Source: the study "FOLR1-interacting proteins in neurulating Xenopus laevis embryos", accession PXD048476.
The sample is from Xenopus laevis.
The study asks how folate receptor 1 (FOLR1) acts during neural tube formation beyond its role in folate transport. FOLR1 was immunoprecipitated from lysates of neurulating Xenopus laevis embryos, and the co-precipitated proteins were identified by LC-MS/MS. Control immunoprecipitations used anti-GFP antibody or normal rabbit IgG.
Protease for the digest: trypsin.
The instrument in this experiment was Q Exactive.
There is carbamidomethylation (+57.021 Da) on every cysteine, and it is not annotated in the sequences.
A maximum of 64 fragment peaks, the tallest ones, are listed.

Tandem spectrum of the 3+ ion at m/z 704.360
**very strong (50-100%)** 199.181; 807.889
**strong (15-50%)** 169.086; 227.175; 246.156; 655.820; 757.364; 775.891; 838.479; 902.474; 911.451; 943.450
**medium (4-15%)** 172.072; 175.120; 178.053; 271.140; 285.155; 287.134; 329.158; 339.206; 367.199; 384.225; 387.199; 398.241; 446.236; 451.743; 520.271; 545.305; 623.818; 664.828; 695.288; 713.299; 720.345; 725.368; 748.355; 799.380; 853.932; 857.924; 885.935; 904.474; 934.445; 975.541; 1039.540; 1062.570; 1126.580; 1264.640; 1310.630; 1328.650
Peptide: LLNGVTGQW[Oxidation]SHPM[Oxidation]LVAEAR
Confidence in the match: fairly confident, 85%
Other possibilities: nothing close
Theoretical neutral mass: 2110.0630 Da; Intensity explained: 81%; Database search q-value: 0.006; Observed mass: 2110.058 Da; Residues the ladder does not order: G7-Q8, P12-L14, A16-E17
Fragment ions: [(175.120, "y1"), (246.156, "y2"), (446.236, "y4"), (545.305, "y5"), (902.474, "y8"), (451.743, "y8++"), (1039.540, "y9"), (520.271, "y9++"), (1126.580, "y10"), (1328.650, "y11"), (664.828, "y11++"), (757.364, "y13++"), (807.889, "y14++"), (885.935, "y16++"), (227.175, "b2"), (398.241, "b4"), (838.479, "y8-CH4SO"), (975.541, "y9-CH4SO"), (1062.570, "y10-CH4SO"), (1264.640, "y11-CH4SO"), (1310.630, "y11-H2O"), (655.820, "y11-H2O++"), (720.345, "y12-NH3++"), (725.368, "y13-CH4SO++"), (748.355, "y13-H2O++"), (775.891, "y14-CH4SO++"), (799.380, "y14-NH3++"), (853.932, "y16-CH4SO++"), (934.445, "y17-NH3++"), (199.181, "a2"), (172.072, "internal NG"), (271.140, "internal NGV"), (285.155, "internal LNG"), (287.134, "internal TGQ"), (384.225, "internal LNGV")]